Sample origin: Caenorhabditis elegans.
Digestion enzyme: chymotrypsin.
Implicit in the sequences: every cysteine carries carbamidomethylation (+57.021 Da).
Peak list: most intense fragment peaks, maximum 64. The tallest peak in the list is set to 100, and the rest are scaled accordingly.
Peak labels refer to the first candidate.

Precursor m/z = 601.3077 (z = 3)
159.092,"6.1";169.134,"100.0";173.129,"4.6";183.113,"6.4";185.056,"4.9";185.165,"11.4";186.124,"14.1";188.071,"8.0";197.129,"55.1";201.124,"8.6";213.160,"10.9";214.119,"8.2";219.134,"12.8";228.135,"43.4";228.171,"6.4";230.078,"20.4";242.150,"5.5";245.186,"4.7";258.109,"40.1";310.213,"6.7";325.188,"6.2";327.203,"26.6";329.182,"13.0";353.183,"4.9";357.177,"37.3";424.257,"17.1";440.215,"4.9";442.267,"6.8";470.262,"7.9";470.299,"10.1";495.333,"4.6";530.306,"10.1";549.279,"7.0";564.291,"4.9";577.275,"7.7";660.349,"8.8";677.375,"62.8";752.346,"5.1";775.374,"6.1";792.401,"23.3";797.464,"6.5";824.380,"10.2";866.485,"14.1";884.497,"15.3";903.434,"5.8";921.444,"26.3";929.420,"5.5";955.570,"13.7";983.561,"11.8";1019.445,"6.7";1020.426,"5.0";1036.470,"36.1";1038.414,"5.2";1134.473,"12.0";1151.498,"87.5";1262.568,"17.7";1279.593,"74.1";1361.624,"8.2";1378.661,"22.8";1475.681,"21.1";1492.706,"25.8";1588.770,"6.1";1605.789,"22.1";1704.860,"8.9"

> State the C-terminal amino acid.
Leucine or isoleucine, i.e. L/I.

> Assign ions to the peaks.
530.306 y4, 677.375 y5 +F, 792.401 y6 +D, 921.444 y7 +E, 1036.470 y8 +D, 1151.498 y9 +D, 1279.593 y10 +K, 1378.661 y11 +V, 1492.706 y12 +N, 1605.789 y13 +I, 1704.860 y14 +V, 197.129 b2 +PV, 310.213 b3 +I, 424.257 b4 +N, 242.150 y2-H2O, 357.177 y3-NH3, 660.349 y5-NH3, 775.374 y6-NH3, 903.434 y7-H2O, 1019.445 y8-NH3, 1134.473 y9-NH3, 1262.568 y10-NH3, 1361.624 y11-NH3, 1475.681 y12-NH3, 1588.770 y13-NH3, 169.134 a2, 185.165 int. VI-CO, 186.124 int. NV-CO, 213.160 int. VI, 214.119 int. NV, 228.135 int. IN, 228.171 int. VK, 327.203 int. VIN

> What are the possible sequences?
PVINVKDDEDFRNQL
P(correct): 99%
Close rivals: none

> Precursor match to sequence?
theoretical_mz=601.3075; error=+0.4 ppm.

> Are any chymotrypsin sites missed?
Count: 1. Location: after F11.